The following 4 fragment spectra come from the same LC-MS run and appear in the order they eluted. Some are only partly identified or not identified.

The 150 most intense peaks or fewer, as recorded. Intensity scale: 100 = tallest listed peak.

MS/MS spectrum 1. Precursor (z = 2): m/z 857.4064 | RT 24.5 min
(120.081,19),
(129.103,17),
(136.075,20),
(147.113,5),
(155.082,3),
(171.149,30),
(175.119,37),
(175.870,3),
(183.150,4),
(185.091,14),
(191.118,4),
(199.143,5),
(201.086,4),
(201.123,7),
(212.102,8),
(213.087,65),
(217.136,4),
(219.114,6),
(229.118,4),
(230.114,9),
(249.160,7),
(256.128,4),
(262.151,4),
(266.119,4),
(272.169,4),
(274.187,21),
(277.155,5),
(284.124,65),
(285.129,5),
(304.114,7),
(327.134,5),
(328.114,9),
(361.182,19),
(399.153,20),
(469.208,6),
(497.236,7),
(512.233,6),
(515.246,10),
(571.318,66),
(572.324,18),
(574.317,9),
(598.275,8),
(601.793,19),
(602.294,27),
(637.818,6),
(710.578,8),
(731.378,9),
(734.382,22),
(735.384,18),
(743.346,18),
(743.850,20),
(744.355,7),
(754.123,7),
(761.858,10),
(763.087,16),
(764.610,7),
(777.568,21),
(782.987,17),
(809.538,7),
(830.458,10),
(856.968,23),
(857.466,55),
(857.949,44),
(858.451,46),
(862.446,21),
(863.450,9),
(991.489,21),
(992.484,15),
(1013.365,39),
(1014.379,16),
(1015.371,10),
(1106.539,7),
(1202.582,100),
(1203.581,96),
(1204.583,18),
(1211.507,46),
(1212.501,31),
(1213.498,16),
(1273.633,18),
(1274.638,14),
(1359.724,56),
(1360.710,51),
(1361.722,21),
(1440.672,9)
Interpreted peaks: none made
Leading candidate: unknown

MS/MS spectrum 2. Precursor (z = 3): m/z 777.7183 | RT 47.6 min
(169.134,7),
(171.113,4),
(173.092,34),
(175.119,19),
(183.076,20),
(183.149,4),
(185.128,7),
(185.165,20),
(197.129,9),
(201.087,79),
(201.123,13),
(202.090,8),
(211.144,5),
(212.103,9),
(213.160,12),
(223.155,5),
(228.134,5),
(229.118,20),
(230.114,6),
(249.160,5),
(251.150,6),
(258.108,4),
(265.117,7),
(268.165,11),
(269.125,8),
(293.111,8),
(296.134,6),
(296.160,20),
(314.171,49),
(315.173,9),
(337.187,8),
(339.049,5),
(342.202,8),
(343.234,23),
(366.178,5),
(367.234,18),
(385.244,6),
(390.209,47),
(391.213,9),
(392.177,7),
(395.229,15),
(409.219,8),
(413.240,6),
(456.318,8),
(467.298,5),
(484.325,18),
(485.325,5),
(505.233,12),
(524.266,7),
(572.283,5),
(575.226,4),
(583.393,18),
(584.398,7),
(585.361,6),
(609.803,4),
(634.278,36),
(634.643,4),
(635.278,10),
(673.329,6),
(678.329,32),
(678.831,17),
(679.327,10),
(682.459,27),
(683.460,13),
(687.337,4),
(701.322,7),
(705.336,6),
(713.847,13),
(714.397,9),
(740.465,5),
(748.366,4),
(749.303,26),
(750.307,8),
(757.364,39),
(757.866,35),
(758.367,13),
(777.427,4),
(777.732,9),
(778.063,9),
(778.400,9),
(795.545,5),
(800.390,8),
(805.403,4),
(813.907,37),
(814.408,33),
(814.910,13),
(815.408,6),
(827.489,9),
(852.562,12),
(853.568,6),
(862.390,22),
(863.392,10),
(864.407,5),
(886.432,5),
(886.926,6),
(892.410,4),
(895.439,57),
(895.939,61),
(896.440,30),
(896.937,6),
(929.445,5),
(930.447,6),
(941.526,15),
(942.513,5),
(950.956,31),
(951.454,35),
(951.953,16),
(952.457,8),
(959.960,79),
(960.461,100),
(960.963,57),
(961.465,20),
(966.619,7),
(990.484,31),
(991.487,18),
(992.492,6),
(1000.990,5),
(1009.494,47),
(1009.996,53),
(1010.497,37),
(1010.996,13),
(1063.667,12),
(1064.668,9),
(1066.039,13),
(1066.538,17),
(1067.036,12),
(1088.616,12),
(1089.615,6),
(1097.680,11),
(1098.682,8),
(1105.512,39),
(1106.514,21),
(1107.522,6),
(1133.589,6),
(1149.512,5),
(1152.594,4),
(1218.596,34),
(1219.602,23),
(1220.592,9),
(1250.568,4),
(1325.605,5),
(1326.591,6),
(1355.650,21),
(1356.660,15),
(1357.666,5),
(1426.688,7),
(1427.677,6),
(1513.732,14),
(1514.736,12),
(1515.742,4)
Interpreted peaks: none made
Leading candidate: unknown

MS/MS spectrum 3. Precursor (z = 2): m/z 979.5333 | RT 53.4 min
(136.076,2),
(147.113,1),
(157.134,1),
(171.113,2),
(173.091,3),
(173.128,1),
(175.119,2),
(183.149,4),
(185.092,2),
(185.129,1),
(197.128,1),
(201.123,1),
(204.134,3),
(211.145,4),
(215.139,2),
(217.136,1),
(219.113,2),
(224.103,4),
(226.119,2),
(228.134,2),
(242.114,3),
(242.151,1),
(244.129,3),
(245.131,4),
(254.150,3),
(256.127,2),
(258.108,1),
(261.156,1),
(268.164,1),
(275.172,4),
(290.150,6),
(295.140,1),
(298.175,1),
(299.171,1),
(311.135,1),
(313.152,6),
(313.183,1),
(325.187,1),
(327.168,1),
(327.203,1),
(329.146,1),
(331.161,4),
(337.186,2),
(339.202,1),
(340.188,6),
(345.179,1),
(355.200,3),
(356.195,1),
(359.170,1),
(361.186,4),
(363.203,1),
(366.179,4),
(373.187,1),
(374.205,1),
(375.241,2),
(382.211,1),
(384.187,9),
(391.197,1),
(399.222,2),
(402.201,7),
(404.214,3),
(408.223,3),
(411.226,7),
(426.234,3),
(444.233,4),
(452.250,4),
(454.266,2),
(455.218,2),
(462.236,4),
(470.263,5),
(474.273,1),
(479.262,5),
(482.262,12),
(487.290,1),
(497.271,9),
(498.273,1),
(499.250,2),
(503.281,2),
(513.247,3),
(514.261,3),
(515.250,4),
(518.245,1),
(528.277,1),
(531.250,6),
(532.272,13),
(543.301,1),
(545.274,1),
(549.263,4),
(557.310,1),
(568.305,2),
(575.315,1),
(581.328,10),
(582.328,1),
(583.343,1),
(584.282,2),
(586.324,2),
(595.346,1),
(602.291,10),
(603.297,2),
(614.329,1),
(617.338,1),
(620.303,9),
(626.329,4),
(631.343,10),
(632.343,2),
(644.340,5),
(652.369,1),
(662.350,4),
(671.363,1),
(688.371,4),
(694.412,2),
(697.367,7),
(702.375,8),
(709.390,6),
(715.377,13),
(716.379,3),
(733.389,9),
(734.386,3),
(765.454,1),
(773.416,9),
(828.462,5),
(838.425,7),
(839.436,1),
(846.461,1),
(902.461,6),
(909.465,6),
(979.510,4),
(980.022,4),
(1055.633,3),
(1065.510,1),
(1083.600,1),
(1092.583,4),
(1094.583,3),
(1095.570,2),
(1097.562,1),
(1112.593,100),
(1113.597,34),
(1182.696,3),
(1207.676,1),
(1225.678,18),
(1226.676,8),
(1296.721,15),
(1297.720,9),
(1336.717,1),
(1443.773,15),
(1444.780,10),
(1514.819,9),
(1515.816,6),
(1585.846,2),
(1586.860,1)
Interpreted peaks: none made
Leading candidate: unknown

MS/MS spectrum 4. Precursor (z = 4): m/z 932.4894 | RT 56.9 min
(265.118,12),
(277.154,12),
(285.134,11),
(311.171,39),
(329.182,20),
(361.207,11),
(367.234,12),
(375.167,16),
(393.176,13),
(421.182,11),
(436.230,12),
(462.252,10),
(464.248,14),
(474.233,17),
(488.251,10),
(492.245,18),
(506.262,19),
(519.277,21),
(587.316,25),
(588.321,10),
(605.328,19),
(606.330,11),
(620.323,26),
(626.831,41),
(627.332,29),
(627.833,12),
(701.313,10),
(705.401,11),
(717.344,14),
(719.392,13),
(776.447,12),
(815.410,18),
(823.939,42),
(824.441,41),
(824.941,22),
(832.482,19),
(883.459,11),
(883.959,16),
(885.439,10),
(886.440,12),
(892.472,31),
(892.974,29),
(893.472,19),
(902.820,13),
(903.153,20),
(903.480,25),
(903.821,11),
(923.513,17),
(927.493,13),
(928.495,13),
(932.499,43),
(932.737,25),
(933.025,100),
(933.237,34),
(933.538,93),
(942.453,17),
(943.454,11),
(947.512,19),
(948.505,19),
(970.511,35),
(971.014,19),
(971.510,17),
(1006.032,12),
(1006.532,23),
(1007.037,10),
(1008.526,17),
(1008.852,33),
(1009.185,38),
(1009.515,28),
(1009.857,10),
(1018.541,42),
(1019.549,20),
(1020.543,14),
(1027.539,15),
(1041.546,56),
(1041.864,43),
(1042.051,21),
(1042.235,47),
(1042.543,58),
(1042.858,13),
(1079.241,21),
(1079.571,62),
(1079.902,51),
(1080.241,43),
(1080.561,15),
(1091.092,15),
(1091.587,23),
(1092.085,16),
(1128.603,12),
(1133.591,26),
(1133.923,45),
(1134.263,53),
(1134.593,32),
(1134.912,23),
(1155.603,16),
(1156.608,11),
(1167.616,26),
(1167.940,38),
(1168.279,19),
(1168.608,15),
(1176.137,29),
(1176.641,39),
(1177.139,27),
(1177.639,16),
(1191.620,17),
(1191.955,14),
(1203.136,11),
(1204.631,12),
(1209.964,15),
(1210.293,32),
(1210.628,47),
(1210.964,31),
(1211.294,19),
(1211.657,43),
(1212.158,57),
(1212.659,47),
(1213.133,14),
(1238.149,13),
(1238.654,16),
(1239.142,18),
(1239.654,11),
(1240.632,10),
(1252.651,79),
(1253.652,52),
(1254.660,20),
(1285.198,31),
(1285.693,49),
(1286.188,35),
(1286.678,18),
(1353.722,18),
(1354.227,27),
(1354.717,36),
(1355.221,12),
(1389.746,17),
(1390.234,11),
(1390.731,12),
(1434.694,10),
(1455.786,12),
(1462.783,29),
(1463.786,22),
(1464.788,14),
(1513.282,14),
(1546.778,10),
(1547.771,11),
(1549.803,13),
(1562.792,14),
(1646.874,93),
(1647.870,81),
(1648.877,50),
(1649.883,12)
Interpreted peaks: none made
Leading candidate: no reliable match

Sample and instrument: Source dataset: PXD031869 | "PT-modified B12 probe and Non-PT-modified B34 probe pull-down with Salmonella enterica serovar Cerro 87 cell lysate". Source organism: Salmonella enterica subsp. enterica serovar Cerro. Sample details: strain: Cerro 87; material: cell lysate pull-down; medium: LB; treatment: PT-modified DNA probe B12 pull-down. Proteolysis: trypsin. MS/MS acquired on Q Exactive.